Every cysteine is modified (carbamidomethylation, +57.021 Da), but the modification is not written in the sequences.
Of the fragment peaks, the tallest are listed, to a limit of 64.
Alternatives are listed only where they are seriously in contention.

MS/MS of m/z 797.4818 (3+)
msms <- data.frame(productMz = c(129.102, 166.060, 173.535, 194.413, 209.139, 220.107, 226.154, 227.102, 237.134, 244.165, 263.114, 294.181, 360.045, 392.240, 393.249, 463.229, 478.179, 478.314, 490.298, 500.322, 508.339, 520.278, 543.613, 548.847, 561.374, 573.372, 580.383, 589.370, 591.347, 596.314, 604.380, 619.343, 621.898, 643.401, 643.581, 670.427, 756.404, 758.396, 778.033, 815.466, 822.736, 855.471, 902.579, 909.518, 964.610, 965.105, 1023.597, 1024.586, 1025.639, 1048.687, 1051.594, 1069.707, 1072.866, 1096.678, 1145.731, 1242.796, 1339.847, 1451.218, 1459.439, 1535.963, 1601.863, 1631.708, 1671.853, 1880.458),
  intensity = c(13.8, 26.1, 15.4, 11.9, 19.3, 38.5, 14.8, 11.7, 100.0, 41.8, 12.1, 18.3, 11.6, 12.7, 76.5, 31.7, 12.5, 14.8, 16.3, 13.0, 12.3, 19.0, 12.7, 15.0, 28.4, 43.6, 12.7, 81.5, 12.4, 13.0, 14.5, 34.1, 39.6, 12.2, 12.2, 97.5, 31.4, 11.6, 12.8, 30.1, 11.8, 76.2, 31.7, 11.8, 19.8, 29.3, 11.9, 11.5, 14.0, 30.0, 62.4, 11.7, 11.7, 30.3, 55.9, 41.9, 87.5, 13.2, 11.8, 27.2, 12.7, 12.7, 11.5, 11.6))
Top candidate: VHPEPPVVPVPPPPKPAIVKAPK (confidence 90%)
Elemental formula: C116H188N28O26; Explained intensity: 68%; Bonds covered: 9 of 22; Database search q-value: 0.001; Precursor neutral mass: 2389.424 Da
Identified fragments:
y1-18 129.102
a2 209.139
y2-18 226.154
internal PE 227.102
b2 237.134
y2 244.165
internal PPV 294.181
internal PPVV 393.249
b4 463.229
internal PPVVP 490.298
internal PEPPV 520.278
y11(2+) 573.372
internal PAIVKA 580.383
internal PPVVPV 589.370
internal PPKPAI 604.380
internal PEPPVV 619.343
y12(2+) 621.898
y13(2+) 670.427
b7 756.404
b8 855.471
y19(2+) 964.610
y19(2+) iso1 965.105
a10 1023.597
y10 1048.687
b10 1051.594
y11 1145.731
y12 1242.796
y13 1339.847
y15 1535.963

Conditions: Protease used: trypsin. Spectra were acquired on Orbitrap Fusion.